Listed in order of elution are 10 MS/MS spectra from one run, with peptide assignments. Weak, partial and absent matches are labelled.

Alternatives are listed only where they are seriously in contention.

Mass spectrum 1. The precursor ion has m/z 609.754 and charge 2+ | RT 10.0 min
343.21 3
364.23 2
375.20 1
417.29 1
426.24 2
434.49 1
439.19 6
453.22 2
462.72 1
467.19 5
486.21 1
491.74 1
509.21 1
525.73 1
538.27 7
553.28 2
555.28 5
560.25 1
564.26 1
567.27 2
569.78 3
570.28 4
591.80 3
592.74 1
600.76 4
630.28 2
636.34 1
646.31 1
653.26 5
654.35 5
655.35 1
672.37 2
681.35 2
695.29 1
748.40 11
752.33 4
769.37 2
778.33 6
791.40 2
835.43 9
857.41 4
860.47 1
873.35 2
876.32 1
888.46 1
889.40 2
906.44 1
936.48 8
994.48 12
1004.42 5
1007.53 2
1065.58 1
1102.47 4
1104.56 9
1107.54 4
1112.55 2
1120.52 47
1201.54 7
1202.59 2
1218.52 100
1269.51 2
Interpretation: VDDHVET(ph)PAR
Estimated confidence: 0.99
Peak identities:
343.21 3 y3
364.23 2 n/a
375.20 1 n/a
417.29 1 n/a
426.24 2 y4-H3PO4
434.49 1 n/a
439.19 6 n/a
453.22 2 n/a
462.72 1 n/a
467.19 5 b4
486.21 1 n/a
491.74 1 n/a
509.21 1 n/a
525.73 1 n/a
538.27 7 n/a
553.28 2 n/a
555.28 5 y5-H3PO4
560.25 1 n/a
564.26 1 n/a
567.27 2 n/a
569.78 3 n/a
570.28 4 n/a
591.80 3 n/a
592.74 1 n/a
600.76 4 precursor-H2O++
630.28 2 n/a
636.34 1 n/a
646.31 1 n/a
653.26 5 y5
654.35 5 y6-H3PO4
655.35 1 n/a
672.37 2 n/a
681.35 2 n/a
695.29 1 b6
748.40 11 n/a
752.33 4 y6
769.37 2 n/a
778.33 6 b7-H3PO4
791.40 2 y7-H3PO4
835.43 9 n/a
857.41 4 n/a
860.47 1 n/a
873.35 2 n/a
876.32 1 b7
888.46 1 n/a
889.40 2 y7
906.44 1 y8-H3PO4
936.48 8 n/a
994.48 12 n/a
1004.42 5 y8
1007.53 2 n/a
1065.58 1 n/a
1102.47 4 n/a
1104.56 9 n/a
1107.54 4 n/a
1112.55 2 n/a
1120.52 47 n/a
1201.54 7 n/a
1202.59 2 n/a
1218.52 100 precursor
1269.51 2 n/a

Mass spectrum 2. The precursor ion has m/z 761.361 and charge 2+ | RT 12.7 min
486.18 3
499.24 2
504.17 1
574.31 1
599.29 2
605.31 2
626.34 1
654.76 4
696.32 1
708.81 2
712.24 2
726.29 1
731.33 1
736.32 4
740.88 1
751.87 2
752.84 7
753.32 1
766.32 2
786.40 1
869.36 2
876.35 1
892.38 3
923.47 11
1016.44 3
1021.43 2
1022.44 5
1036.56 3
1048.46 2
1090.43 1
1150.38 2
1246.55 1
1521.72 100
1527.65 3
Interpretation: AGANGDLPEAVSQHR
Estimated confidence: 0.50
Peak identities:
486.18 3 n/a
499.24 2 n/a
504.17 1 n/a
574.31 1 n/a
599.29 2 b7
605.31 2 n/a
626.34 1 y5
654.76 4 n/a
696.32 1 n/a
708.81 2 n/a
712.24 2 n/a
726.29 1 n/a
731.33 1 n/a
736.32 4 n/a
740.88 1 n/a
751.87 2 n/a
752.84 7 n/a
753.32 1 n/a
766.32 2 n/a
786.40 1 n/a
869.36 2 n/a
876.35 1 n/a
892.38 3 n/a
923.47 11 y8
1016.44 3 n/a
1021.43 2 n/a
1022.44 5 n/a
1036.56 3 y9
1048.46 2 n/a
1090.43 1 n/a
1150.38 2 n/a
1246.55 1 n/a
1521.72 100 n/a
1527.65 3 n/a

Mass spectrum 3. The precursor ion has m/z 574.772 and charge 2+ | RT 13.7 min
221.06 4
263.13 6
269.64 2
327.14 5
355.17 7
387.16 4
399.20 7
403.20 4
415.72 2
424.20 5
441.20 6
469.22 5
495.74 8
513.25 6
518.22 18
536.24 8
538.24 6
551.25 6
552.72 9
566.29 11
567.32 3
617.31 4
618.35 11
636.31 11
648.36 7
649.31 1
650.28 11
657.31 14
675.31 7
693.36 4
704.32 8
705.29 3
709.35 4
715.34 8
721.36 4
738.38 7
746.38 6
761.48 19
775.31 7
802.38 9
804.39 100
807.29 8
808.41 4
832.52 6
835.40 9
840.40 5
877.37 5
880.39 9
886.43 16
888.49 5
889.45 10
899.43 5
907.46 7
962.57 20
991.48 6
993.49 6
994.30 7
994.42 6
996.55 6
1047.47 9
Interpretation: ASWPAHTELH
Estimated confidence: 0.95
Peak identities:
221.06 4 n/a
263.13 6 n/a
269.64 2 n/a
327.14 5 n/a
355.17 7 n/a
387.16 4 n/a
399.20 7 n/a
403.20 4 n/a
415.72 2 n/a
424.20 5 b4-H2O
441.20 6 n/a
469.22 5 n/a
495.74 8 y8++
513.25 6 b5
518.22 18 n/a
536.24 8 int(PAHTE)
538.24 6 n/a
551.25 6 n/a
552.72 9 n/a
566.29 11 n/a
567.32 3 n/a
617.31 4 n/a
618.35 11 n/a
636.31 11 y5
648.36 7 n/a
649.31 1 n/a
650.28 11 n/a
657.31 14 n/a
675.31 7 n/a
693.36 4 n/a
704.32 8 n/a
705.29 3 n/a
709.35 4 n/a
715.34 8 n/a
721.36 4 n/a
738.38 7 n/a
746.38 6 n/a
761.48 19 n/a
775.31 7 n/a
802.38 9 n/a
804.39 100 y7
807.29 8 n/a
808.41 4 n/a
832.52 6 n/a
835.40 9 n/a
840.40 5 n/a
877.37 5 n/a
880.39 9 b8
886.43 16 n/a
888.49 5 n/a
889.45 10 n/a
899.43 5 n/a
907.46 7 n/a
962.57 20 n/a
991.48 6 n/a
993.49 6 b9
994.30 7 n/a
994.42 6 n/a
996.55 6 n/a
1047.47 9 n/a

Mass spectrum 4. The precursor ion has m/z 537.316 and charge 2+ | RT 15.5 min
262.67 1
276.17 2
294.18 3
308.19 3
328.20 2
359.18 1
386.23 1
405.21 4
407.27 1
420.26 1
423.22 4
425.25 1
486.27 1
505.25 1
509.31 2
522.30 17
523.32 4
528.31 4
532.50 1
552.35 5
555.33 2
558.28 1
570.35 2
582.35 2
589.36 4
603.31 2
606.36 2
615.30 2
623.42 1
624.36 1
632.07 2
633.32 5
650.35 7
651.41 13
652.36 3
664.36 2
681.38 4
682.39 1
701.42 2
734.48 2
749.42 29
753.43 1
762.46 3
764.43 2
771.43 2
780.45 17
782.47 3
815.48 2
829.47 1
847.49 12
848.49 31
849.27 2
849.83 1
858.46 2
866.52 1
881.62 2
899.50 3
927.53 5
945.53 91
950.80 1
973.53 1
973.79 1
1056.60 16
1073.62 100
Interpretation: KPVVQVEFK
Estimated confidence: 0.99
Peak identities:
262.67 1 n/a
276.17 2 n/a
294.18 3 y2
308.19 3 b3-NH3
328.20 2 n/a
359.18 1 n/a
386.23 1 n/a
405.21 4 y3-H2O
407.27 1 b4-NH3
420.26 1 n/a
423.22 4 y3
425.25 1 n/a
486.27 1 n/a
505.25 1 n/a
509.31 2 n/a
522.30 17 y4
523.32 4 int(PVVQV)
528.31 4 precursor-H2O++
532.50 1 n/a
552.35 5 b5
555.33 2 n/a
558.28 1 n/a
570.35 2 n/a
582.35 2 n/a
589.36 4 n/a
603.31 2 n/a
606.36 2 n/a
615.30 2 n/a
623.42 1 a6
624.36 1 n/a
632.07 2 n/a
633.32 5 y5-NH3
650.35 7 y5
651.41 13 b6
652.36 3 int(PVVQVE)
664.36 2 n/a
681.38 4 n/a
682.39 1 n/a
701.42 2 n/a
734.48 2 n/a
749.42 29 y6
753.43 1 n/a
762.46 3 b7-H2O
764.43 2 n/a
771.43 2 n/a
780.45 17 b7
782.47 3 n/a
815.48 2 n/a
829.47 1 n/a
847.49 12 n/a
848.49 31 y7
849.27 2 n/a
849.83 1 n/a
858.46 2 n/a
866.52 1 n/a
881.62 2 n/a
899.50 3 n/a
927.53 5 b8
945.53 91 y8
950.80 1 n/a
973.53 1 n/a
973.79 1 n/a
1056.60 16 n/a
1073.62 100 precursor

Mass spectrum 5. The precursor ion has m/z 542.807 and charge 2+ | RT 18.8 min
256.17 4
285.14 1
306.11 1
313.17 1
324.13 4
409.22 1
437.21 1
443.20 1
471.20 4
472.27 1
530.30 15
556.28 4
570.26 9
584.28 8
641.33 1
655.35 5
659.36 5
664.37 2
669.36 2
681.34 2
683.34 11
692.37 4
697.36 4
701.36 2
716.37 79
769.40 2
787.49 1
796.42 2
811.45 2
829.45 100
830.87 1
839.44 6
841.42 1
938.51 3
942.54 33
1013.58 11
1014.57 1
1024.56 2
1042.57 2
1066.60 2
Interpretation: AAILGEHFVK
Estimated confidence: 0.99
Peak identities:
256.17 4 b3
285.14 1 n/a
306.11 1 n/a
313.17 1 n/a
324.13 4 int(GEH)
409.22 1 n/a
437.21 1 int(LGEH)
443.20 1 n/a
471.20 4 int(GEHF)
472.27 1 n/a
530.30 15 y4
556.28 4 n/a
570.26 9 n/a
584.28 8 n/a
641.33 1 n/a
655.35 5 n/a
659.36 5 y5
664.37 2 n/a
669.36 2 n/a
681.34 2 n/a
683.34 11 n/a
692.37 4 b7
697.36 4 n/a
701.36 2 n/a
716.37 79 y6
769.40 2 n/a
787.49 1 n/a
796.42 2 n/a
811.45 2 y7-H2O
829.45 100 y7
830.87 1 n/a
839.44 6 b8
841.42 1 n/a
938.51 3 b9
942.54 33 y8
1013.58 11 y9
1014.57 1 n/a
1024.56 2 n/a
1042.57 2 n/a
1066.60 2 n/a

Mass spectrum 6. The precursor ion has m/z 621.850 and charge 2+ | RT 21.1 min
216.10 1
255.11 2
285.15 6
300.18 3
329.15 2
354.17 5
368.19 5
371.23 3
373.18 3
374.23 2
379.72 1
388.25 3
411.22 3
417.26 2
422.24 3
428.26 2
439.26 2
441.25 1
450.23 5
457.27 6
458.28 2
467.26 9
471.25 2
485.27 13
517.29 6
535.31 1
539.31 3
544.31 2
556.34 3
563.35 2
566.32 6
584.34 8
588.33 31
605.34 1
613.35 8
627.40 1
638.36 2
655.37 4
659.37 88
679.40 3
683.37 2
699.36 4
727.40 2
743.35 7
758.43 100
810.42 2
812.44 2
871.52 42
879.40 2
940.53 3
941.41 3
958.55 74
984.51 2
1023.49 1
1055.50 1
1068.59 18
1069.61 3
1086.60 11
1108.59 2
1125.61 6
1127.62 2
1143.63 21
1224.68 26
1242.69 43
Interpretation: VGQSLVAAEQLK
Estimated confidence: 0.99
Peak identities:
216.10 1 int(QS)
255.11 2 n/a
285.15 6 b3
300.18 3 n/a
329.15 2 int(AEQ)
354.17 5 b4-H2O
368.19 5 n/a
371.23 3 y3-NH3
373.18 3 n/a
374.23 2 n/a
379.72 1 y7++
388.25 3 y3
411.22 3 n/a
417.26 2 n/a
422.24 3 n/a
428.26 2 n/a
439.26 2 n/a
441.25 1 n/a
450.23 5 n/a
457.27 6 n/a
458.28 2 n/a
467.26 9 b5-H2O
471.25 2 n/a
485.27 13 b5
517.29 6 y4
535.31 1 n/a
539.31 3 n/a
544.31 2 n/a
556.34 3 a6
563.35 2 n/a
566.32 6 b6-H2O
584.34 8 b6
588.33 31 y5
605.34 1 n/a
613.35 8 precursor-NH3++
627.40 1 n/a
638.36 2 n/a
655.37 4 b7
659.37 88 y6
679.40 3 n/a
683.37 2 n/a
699.36 4 n/a
727.40 2 n/a
743.35 7 n/a
758.43 100 y7
810.42 2 n/a
812.44 2 n/a
871.52 42 y8
879.40 2 n/a
940.53 3 y9-H2O
941.41 3 n/a
958.55 74 y9
984.51 2 n/a
1023.49 1 n/a
1055.50 1 n/a
1068.59 18 y10-H2O
1069.61 3 n/a
1086.60 11 y10
1108.59 2 n/a
1125.61 6 y11-H2O
1127.62 2 n/a
1143.63 21 y11
1224.68 26 n/a
1242.69 43 precursor

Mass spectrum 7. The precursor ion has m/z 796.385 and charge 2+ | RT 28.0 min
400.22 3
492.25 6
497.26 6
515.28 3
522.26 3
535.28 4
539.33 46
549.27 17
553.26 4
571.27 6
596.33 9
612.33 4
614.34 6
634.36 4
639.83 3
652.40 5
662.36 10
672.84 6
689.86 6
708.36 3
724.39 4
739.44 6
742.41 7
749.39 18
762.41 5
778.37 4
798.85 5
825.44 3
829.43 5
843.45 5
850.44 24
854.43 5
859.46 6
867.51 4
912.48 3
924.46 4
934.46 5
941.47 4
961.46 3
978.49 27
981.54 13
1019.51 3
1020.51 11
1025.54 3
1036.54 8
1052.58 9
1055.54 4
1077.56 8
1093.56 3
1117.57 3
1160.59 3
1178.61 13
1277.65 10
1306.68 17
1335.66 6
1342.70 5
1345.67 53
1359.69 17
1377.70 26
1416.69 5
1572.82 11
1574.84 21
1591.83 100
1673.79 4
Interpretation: SSAPDLGAEGAVGSPFK at M+2
Estimated confidence: 0.60
Peak identities:
400.22 3 n/a
492.25 6 n/a
497.26 6 n/a
515.28 3 n/a
522.26 3 n/a
535.28 4 y5
539.33 46 n/a
549.27 17 n/a
553.26 4 b6-H2O
571.27 6 b6
596.33 9 n/a
612.33 4 n/a
614.34 6 n/a
634.36 4 y6
639.83 3 n/a
652.40 5 n/a
662.36 10 n/a
672.84 6 y14++
689.86 6 n/a
708.36 3 y15++
724.39 4 n/a
739.44 6 n/a
742.41 7 n/a
749.39 18 n/a
762.41 5 y8
778.37 4 n/a
798.85 5 n/a
825.44 3 n/a
829.43 5 n/a
843.45 5 n/a
850.44 24 n/a
854.43 5 n/a
859.46 6 n/a
867.51 4 n/a
912.48 3 n/a
924.46 4 n/a
934.46 5 n/a
941.47 4 n/a
961.46 3 n/a
978.49 27 n/a
981.54 13 n/a
1019.51 3 y11
1020.51 11 y11 M+1
1025.54 3 n/a
1036.54 8 n/a
1052.58 9 n/a
1055.54 4 n/a
1077.56 8 n/a
1093.56 3 n/a
1117.57 3 n/a
1160.59 3 n/a
1178.61 13 n/a
1277.65 10 n/a
1306.68 17 n/a
1335.66 6 n/a
1342.70 5 n/a
1345.67 53 n/a
1359.69 17 n/a
1377.70 26 n/a
1416.69 5 n/a
1572.82 11 n/a
1574.84 21 n/a
1591.83 100 n/a
1673.79 4 n/a

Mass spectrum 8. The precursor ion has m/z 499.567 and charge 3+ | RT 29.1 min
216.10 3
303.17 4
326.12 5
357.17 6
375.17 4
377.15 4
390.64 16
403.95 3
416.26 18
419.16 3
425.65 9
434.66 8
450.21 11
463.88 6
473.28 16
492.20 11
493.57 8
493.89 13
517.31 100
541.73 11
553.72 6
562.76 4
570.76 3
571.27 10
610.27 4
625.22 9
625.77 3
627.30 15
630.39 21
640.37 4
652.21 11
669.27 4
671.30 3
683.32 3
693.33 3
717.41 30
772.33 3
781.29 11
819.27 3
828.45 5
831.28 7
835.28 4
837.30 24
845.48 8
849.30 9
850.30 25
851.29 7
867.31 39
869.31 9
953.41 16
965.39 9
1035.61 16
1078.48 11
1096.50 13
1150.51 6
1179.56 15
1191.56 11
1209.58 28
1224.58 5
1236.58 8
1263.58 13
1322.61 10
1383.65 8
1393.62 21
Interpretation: NELLEQSITLQR plus an iron(III) ion in place of three protons (+52.911 Da), site not determined
Estimated confidence: 0.90
Peak identities:
216.10 3 a2
303.17 4 y2
326.12 5 n/a
357.17 6 b3
375.17 4 n/a
377.15 4 n/a
390.64 16 n/a
403.95 3 n/a
416.26 18 y3
419.16 3 n/a
425.65 9 n/a
434.66 8 n/a
450.21 11 n/a
463.88 6 n/a
473.28 16 n/a
492.20 11 n/a
493.57 8 precursor-H2O+++
493.89 13 precursor-NH3+++
517.31 100 y4
541.73 11 n/a
553.72 6 n/a
562.76 4 n/a
570.76 3 y9++
571.27 10 n/a
610.27 4 n/a
625.22 9 n/a
625.77 3 n/a
627.30 15 y10++
630.39 21 y5
640.37 4 n/a
652.21 11 b5
669.27 4 n/a
671.30 3 n/a
683.32 3 y11-NH3++
693.33 3 n/a
717.41 30 y6
772.33 3 n/a
781.29 11 n/a
819.27 3 n/a
828.45 5 y7-NH3
831.28 7 n/a
835.28 4 n/a
837.30 24 n/a
845.48 8 y7
849.30 9 b7-H2O
850.30 25 n/a
851.29 7 n/a
867.31 39 b7
869.31 9 n/a
953.41 16 n/a
965.39 9 n/a
1035.61 16 n/a
1078.48 11 n/a
1096.50 13 n/a
1150.51 6 n/a
1179.56 15 n/a
1191.56 11 n/a
1209.58 28 n/a
1224.58 5 n/a
1236.58 8 y10-NH3
1263.58 13 n/a
1322.61 10 n/a
1383.65 8 n/a
1393.62 21 n/a

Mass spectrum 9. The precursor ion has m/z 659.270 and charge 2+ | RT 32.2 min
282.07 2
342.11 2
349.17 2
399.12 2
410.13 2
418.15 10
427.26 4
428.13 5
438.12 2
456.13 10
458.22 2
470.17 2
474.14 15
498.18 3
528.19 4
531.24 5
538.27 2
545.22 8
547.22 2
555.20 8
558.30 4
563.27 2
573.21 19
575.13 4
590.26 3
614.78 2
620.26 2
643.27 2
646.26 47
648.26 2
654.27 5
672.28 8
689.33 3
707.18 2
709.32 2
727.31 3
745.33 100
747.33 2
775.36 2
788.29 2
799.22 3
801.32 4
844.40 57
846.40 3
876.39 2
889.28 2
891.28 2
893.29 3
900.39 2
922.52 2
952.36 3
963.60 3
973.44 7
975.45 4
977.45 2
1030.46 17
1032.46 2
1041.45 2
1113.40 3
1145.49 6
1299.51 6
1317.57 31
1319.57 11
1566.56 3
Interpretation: GDDGEVVDIMMH
Estimated confidence: 0.99
Peak identities:
282.07 2 n/a
342.11 2 n/a
349.17 2 n/a
399.12 2 n/a
410.13 2 n/a
418.15 10 y3
427.26 4 int(VVDI)
428.13 5 n/a
438.12 2 n/a
456.13 10 b5-H2O
458.22 2 n/a
470.17 2 n/a
474.14 15 b5
498.18 3 n/a
528.19 4 n/a
531.24 5 y4
538.27 2 n/a
545.22 8 a6
547.22 2 n/a
555.20 8 b6-H2O
558.30 4 n/a
563.27 2 n/a
573.21 19 b6
575.13 4 n/a
590.26 3 n/a
614.78 2 n/a
620.26 2 n/a
643.27 2 n/a
646.26 47 y5
648.26 2 n/a
654.27 5 b7-H2O
672.28 8 b7
689.33 3 n/a
707.18 2 n/a
709.32 2 n/a
727.31 3 y6-H2O
745.33 100 y6
747.33 2 n/a
775.36 2 n/a
788.29 2 n/a
799.22 3 n/a
801.32 4 n/a
844.40 57 y7
846.40 3 n/a
876.39 2 n/a
889.28 2 n/a
891.28 2 n/a
893.29 3 n/a
900.39 2 b9
922.52 2 n/a
952.36 3 n/a
963.60 3 n/a
973.44 7 y8
975.45 4 n/a
977.45 2 n/a
1030.46 17 y9
1032.46 2 n/a
1041.45 2 n/a
1113.40 3 n/a
1145.49 6 y10
1299.51 6 n/a
1317.57 31 n/a
1319.57 11 n/a
1566.56 3 n/a

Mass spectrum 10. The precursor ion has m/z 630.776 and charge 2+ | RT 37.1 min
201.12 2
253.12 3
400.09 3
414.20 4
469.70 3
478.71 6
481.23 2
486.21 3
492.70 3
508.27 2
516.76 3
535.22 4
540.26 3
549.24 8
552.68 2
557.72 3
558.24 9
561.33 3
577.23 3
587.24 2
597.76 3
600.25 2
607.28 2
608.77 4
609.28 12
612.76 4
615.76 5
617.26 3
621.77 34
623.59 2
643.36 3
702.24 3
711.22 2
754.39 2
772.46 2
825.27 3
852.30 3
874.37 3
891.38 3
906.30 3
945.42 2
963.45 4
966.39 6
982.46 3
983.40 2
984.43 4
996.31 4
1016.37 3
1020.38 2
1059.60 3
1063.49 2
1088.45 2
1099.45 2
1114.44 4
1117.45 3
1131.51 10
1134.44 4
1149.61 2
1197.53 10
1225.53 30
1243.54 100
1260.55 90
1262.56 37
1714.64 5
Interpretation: unidentified

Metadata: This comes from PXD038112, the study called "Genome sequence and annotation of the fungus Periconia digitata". Taxon: Periconia digitata. Proteomic data were generated to support genome annotation of the fungus Periconia digitata, grown in several liquid media. Mycelium proteins were extracted sequentially with different buffers and analysed by LC-MS/MS. The sample: strain: Y3 (CNCM I-4278); material: mycelium. Proteolysis was carried out with trypsin. MS instrument: timsTOF Pro.